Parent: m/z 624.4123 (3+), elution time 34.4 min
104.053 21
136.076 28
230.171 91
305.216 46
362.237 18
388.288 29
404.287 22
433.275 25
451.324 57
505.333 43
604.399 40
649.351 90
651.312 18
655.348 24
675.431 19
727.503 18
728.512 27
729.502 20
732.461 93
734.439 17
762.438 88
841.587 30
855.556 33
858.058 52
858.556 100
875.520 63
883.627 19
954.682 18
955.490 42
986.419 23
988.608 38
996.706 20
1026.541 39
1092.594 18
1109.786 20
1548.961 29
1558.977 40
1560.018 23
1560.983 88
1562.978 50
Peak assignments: 451.324 y1, 883.627 y2, 996.706 y3, 1109.786 y4, 362.237 b1, 433.275 b2, 649.351 b4, 762.438 b5, 875.520 b6, 988.608 b7, 734.439 a5, 305.216 cleaved tag
Call: (tmtpro)-GASEIILK(tmtpro)K(tmtpro)
Certainty: about even, 50%
Runners-up: (tmtpro)-GASEILLK(tmtpro)K(tmtpro) (about even, 50%)
Leucine and isoleucine cannot be told apart here.
Measured neutral mass: 1870.215 Da

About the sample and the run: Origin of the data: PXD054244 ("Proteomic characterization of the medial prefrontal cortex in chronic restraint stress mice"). Sample origin: Mus musculus. The sample: material: medial prefrontal cortex. enzyme=trypsin. Spectra were acquired on Orbitrap Fusion Lumos.